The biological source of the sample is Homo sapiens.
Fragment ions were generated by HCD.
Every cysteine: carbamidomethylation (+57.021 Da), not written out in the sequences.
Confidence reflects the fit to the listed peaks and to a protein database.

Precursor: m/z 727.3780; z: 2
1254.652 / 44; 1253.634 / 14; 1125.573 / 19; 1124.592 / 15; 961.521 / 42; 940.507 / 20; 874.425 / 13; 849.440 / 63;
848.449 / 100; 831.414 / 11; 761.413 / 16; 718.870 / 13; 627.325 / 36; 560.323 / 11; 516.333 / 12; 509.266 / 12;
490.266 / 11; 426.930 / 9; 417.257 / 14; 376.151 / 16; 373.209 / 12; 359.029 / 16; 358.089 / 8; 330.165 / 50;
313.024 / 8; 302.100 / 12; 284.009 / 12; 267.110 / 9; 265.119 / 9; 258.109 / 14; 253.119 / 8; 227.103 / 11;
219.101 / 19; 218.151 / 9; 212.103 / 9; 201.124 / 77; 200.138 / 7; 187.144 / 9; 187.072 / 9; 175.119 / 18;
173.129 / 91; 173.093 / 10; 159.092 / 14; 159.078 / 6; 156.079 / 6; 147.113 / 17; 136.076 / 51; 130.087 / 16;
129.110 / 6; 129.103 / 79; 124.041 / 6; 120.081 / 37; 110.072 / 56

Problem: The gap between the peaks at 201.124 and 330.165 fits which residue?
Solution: Delta = 129.041; match: glutamate (E) (residue mass 129.043).

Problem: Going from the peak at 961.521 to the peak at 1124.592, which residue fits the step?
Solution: The gap equals 163.071 and corresponds to tyrosine (Y), which has a residue mass of 163.063.

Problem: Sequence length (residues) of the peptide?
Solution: Peptide length = 13 residues.

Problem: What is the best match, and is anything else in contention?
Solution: TVEYLSNMVGGRK, probability 99%

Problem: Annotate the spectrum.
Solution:
m/z 129.10: y1-H2O+
m/z 130.09: y1-NH3+
m/z 136.08: Imm-Y
m/z 147.11: y1+
m/z 173.13: a2+
m/z 201.12: b2+
m/z 330.17: b3+
m/z 417.26: y4+
m/z 516.33: y5+
m/z 627.33: y11++
m/z 718.87: precursor-NH3++
m/z 761.41: y7+
m/z 831.41: y8-NH3+
m/z 848.45: y8+
m/z 961.52: y9+
m/z 1124.59: y10+
m/z 1253.63: y11+

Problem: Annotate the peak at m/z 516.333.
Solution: The ion at m/z 516.333 is y5+, corresponding to the last 5 residues (VGGRK), charge 1+.